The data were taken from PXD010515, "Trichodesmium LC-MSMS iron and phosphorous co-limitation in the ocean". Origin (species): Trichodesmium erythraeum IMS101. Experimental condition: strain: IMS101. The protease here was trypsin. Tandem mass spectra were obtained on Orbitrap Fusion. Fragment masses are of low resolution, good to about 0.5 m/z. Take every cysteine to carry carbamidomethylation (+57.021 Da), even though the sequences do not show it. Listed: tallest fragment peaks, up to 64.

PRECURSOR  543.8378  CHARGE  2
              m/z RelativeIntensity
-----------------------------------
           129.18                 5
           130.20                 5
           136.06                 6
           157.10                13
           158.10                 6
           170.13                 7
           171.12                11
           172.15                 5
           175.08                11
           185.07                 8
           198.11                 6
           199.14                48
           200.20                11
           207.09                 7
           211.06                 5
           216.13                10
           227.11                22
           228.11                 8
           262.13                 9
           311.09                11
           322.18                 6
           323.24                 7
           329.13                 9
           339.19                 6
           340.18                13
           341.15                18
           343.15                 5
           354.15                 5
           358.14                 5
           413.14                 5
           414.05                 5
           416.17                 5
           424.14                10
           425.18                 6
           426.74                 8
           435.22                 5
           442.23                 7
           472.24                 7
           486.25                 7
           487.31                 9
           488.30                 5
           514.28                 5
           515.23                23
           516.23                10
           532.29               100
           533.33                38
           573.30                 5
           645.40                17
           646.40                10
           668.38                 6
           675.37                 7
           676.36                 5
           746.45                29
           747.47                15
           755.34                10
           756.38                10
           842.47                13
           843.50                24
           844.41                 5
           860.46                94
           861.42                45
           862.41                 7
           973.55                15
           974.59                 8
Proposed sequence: ILNTIPLFR
Probability: 0.99
Competing matches: none in contention
Modifications: none
Formula: C52H87N13O12
Monoisotopic mass: 1085.6597 Da
Precursor error: +1.2 ppm
Bond coverage: 8 of 8
Protein match: Capsular polysaccharide biosynthesis protein-like (Tery_3098, Q10ZU1)
Measured neutral mass: 1085.661 Da
What each peak is: [(157.10, "y1-H2O"), (175.08, "y1"), (199.14, "a2"), (227.11, "b2"), (322.18, "y2"), (341.15, "b3"), (424.14, "b4-H2O"), (435.22, "y3"), (442.23, "b4"), (487.31, "y8(2+)"), (514.28, "y4-H2O"), (515.23, "y4-NH3"), (516.23, "y4-NH3 13C"), (532.29, "y4"), (533.33, "y4 13C"), (645.40, "y5"), (746.45, "y6"), (842.47, "y7-H2O"), (843.50, "y7-NH3"), (844.41, "y7-NH3 13C"), (860.46, "y7"), (861.42, "y7 13C"), (973.55, "y8"), (974.59, "y8 13C")]